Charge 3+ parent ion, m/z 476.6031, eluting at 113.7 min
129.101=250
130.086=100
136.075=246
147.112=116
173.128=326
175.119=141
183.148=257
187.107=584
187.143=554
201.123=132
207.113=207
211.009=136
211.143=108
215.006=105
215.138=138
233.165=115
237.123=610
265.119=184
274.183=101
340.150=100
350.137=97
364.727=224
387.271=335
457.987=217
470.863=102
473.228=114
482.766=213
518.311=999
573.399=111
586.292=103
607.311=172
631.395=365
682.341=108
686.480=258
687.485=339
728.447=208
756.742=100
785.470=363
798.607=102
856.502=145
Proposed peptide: TIEEVAGPIMLVR
Conf.: 50%
Alternative assignments: TIEEVAGPLMLVR (50%)
Mass alone cannot separate the I and L versions.
Neutral mass: 1426.787 Da
What each peak is (first sequence):
175.119 y1
274.183 y2
387.271 y3
518.311 y4
631.395 y5
728.447 y6
364.727 y6^2
785.470 y7
856.502 y8
215.138 b2
473.228 b4
682.341 b7-18
187.143 a2
183.148 internal PI-28
211.143 internal PI

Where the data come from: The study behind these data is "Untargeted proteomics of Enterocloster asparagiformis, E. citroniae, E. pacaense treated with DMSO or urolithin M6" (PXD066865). Sample conditions: material: cell lysate; treatment: vehicle (DMSO); time: 4 h. Peptides were produced with trypsin as the protease. The mass spectrometer was Orbitrap Fusion.